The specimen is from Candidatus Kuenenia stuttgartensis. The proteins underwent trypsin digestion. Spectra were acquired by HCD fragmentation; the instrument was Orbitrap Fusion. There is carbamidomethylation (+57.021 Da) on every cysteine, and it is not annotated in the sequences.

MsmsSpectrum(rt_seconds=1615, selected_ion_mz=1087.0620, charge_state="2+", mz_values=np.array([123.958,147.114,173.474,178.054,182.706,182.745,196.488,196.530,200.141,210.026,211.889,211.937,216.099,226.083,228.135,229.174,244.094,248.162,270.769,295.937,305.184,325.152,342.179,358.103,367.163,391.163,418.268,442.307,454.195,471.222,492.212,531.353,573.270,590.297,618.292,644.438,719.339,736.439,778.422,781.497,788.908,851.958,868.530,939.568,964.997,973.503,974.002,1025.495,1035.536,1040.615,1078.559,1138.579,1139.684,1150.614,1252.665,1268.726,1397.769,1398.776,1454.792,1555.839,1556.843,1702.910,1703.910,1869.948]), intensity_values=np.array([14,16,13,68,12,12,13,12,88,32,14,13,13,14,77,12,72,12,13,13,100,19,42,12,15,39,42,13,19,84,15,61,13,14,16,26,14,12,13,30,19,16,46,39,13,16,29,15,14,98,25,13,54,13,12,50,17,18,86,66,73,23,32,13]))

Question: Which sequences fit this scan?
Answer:
1) NINEFTGEEVTASHILIGTK (99%)

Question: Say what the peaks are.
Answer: {"147.114": "y1+", "200.141": "a2+", "216.099": "int NE-CO", "226.083": "int NE-H2O", "228.135": "b2+", "244.094": "int NE", "248.162": "y2+", "305.184": "y3+", "325.152": "b3-NH3+", "342.179": "b3+", "391.163": "int NEF", "418.268": "y4+", "454.195": "b4-NH3+", "471.222": "b4+", "492.212": "int NEFT", "531.353": "y5+", "590.297": "a5+", "618.292": "b5+", "644.438": "y6+", "719.339": "b6+", "778.422": "y15++", "781.497": "y7+", "851.958": "y16++", "868.530": "y8+", "939.568": "y9+", "964.997": "y18-NH3++", "973.503": "y18++", "974.002": "y18++ 13C", "1040.615": "y10+", "1078.559": "precursor-NH3++", "1139.684": "y11+", "1268.726": "y12+", "1397.769": "y13+", "1398.776": "y13+ 13C", "1454.792": "y14+", "1555.839": "y15+", "1556.843": "y15+ 13C", "1702.910": "y16+", "1703.910": "y16+ 13C"}

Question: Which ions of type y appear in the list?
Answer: y1, y2, y3, y4, y5, y6, y7, y8, y9, y10, y11, y12, y13, y14, y15, y16 and y18.